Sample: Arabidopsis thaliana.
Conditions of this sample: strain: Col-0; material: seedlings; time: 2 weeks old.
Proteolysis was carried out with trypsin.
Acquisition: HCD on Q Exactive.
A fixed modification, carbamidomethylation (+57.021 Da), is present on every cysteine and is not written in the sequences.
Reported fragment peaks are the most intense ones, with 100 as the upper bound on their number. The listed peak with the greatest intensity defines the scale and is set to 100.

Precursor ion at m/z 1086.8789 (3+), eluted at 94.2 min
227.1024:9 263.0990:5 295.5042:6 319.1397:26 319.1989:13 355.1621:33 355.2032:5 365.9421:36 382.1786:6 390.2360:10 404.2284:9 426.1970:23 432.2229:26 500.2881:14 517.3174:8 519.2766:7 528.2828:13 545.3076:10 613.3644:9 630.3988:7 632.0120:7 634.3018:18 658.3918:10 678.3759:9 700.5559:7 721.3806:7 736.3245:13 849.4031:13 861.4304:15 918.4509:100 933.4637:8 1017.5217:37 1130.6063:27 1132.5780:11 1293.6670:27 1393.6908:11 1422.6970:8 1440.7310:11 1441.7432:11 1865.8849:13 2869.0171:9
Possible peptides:
#1 GFNLILSGEFDSLPEQAFYLVGNIDEATAK	99%
Modified residues: none | Theoretical neutral mass: 3257.6132 Da | Precursor mass error: +0.5 ppm | Share of listed intensity explained: 74% | Bond coverage: 15 of 29 | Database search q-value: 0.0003 | Protein: ATP synthase subunit beta, chloroplastic (atpB, P19366) | Organism: Arabidopsis thaliana | Observed mass: 3257.615 Da
Ions assigned:
| m/z | ion |
|---|---|
| 227.1024 | internal PE |
| 319.1397 | b3 |
| 319.1989 | y3 |
| 355.1621 | internal PEQ |
| 382.1786 | internal AFY |
| 390.2360 | y4 |
| 404.2284 | a4 |
| 426.1970 | internal PEQA |
| 432.2229 | b4 |
| 519.2766 | y5 |
| 528.2828 | b5-NH3 |
| 545.3076 | b5 |
| 630.3988 | a6 |
| 634.3018 | y6 |
| 658.3918 | b6 |
| 736.3245 | internal PEQAFY |
| 861.4304 | y8 |
| 918.4509 | y9 |
| 933.4637 | y17(2+) |
| 1017.5217 | y10 |
| 1130.6063 | y11 |
| 1293.6670 | y12 |
| 1393.6908 | b13 |
| 1440.7310 | y13 |
| 1441.7432 | y13 13C |